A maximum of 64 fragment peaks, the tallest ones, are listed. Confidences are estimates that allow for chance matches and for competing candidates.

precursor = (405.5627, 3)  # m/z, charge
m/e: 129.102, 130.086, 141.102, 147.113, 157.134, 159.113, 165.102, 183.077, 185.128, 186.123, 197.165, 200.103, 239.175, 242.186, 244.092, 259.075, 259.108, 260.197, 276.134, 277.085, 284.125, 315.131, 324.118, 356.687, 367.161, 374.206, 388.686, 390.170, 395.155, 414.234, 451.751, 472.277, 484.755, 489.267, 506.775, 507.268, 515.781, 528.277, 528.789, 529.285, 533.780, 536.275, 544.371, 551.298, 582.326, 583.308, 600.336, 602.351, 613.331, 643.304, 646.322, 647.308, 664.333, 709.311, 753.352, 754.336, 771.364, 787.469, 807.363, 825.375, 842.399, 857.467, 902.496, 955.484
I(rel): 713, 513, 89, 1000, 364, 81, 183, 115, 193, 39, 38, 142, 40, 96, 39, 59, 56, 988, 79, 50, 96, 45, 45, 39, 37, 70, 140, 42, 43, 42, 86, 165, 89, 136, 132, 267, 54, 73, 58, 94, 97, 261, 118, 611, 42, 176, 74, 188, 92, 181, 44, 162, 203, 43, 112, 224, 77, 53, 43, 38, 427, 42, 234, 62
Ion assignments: 147.113 is y1 +K; 260.197 is y2 +I; 489.267 is y4 +ND; 602.351 is y5 +L; 787.469 is y6 +K[+57.0215]; 902.496 is y7 +D; 451.751 is y7++; 515.781 is y8++ +Q; 551.298 is y9++ +A; 185.128 is b2 +IA; 613.331 is b5 +QDK[+57.0215]; 955.484 is b8 +LND; 129.102 is y1-H2O; 130.086 is y1-NH3; 242.186 is y2-H2O; 506.775 is y8-H2O++; 507.268 is y8-NH3++; 157.134 is a2; 200.103 is int. AQ; 244.092 is int. QD; 315.131 is int. AQD; 414.234 is int. DK[+57.0215]L; 528.277 is int. DK[+57.0215]LN
Best match: IAQDK[+57.0215]LNDIK
Match confidence: 90%
PTMs: carbamidomethylation on K5
Elemental formula: C52H91N15O18
Matched intensity: 60%
Protein match: DNA repair protein RAD50 (RAD50, Q92878)
Neutral mass: 1213.666 Da
Order taken from the database: N7-D8

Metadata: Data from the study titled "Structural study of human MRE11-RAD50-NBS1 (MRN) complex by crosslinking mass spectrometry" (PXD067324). Sample source (organism): Homo sapiens. MRN (Expi293F) with 80 bp dsDNA, ATP and ATM crosslinked with BS3, SDS-PAGE, in-gel trypsin digestion, C18 StageTips; EASY-nLC 1200 55 cm C18 column, Orbitrap Exploris 480 DDA top10, stepped HCD; xiSEARCH crosslink search. Recorded for this sample: material: purified recombinant MRN complex with ATM and DNA; strain: Expi293F (expression host); treatment: BS3 crosslinking with 80 bp dsDNA, ATP and ATM; extract: in-gel trypsin digest. Peptides were produced with trypsin as the protease. Recorded on Orbitrap Exploris 480. The peak lists were processed by MaxQuant, which moves fragments of known charge to their 1+ m/z.